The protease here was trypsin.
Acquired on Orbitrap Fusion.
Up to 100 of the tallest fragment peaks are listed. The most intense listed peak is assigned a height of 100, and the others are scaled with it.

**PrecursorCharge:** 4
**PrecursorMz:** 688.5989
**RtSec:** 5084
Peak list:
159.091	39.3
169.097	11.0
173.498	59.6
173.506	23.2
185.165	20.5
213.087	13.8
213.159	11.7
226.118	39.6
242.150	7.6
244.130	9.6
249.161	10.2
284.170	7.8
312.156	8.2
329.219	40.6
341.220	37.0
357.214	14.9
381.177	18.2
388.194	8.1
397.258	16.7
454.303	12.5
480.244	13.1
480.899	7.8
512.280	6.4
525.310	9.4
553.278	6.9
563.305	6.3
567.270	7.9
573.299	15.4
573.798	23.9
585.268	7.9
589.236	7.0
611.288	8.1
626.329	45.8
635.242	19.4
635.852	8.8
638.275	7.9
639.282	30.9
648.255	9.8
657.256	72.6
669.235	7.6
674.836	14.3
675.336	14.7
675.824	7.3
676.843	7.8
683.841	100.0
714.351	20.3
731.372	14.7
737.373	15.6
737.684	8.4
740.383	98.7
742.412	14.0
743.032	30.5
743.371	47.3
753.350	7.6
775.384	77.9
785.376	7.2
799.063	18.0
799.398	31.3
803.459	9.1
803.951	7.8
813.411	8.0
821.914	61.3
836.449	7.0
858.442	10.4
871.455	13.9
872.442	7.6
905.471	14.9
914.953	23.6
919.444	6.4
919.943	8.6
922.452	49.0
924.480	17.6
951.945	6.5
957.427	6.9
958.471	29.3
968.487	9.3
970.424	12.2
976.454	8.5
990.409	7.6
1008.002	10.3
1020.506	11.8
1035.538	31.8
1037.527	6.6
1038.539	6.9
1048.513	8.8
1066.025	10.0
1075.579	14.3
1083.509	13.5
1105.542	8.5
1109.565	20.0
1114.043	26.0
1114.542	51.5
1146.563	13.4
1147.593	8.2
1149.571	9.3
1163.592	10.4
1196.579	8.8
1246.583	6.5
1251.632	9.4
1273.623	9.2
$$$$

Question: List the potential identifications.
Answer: VSGLPAPDVSWYLN(deam)GRPVQSDDLHK
Confidence: confident

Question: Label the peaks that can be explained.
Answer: 159.091 (immonium W) | 169.097 (b(2)-H2O) | 213.087 (int(PD)) | 226.118 (b(3)-H2O) | 244.130 (b(3)) | 284.170 (y(2)) | 312.156 (int(PDV)) | 329.219 (a(4)) | 357.214 (b(4)) | 381.177 (int(PAPD)) | 397.258 (y(3)) | 480.244 (int(PAPDV)) | 512.280 (y(4)) | 525.310 (b(6)) | 585.268 (int(PDVSW)) | 626.329 (y(11)^2+) | 674.836 (y(12)-H2O^2+) | 675.336 (y(12)-NH3^2+) | 683.841 (y(12)^2+) | 714.351 (y(6)) | 731.372 (y(13)-H2O^2+) | 737.373 (b(8)) | 740.383 (y(13)^2+) | 743.032 (y(19)^3+) | 743.371 (y(19)^3+ isotope) | 799.063 (y(21)^3+) | 799.398 (y(21)^3+ isotope) | 813.411 (y(14)-NH3^2+) | 821.914 (y(14)^2+) | 836.449 (b(9)) | 905.471 (b(10)-H2O) | 914.953 (y(15)^2+) | 958.471 (y(16)^2+) | 1008.002 (y(17)^2+) | 1020.506 (y(9)-H2O) | 1038.539 (y(9)) | 1105.542 (y(19)-NH3^2+) | 1109.565 (b(11)) | 1114.043 (y(19)^2+) | 1114.542 (y(19)^2+ isotope) | 1149.571 (y(20)^2+) | 1251.632 (y(11))

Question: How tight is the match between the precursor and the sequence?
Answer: By calculation the m/z is 688.5989, which means an error of 0.0 ppm.

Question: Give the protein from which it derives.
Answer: Myotilin (MYOT, A0A8D1LJR6), residues 411 to 435 (other genes whose proteins hold it: 4).

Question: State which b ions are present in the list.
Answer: b3, b4, b6, b8, b9 and b11.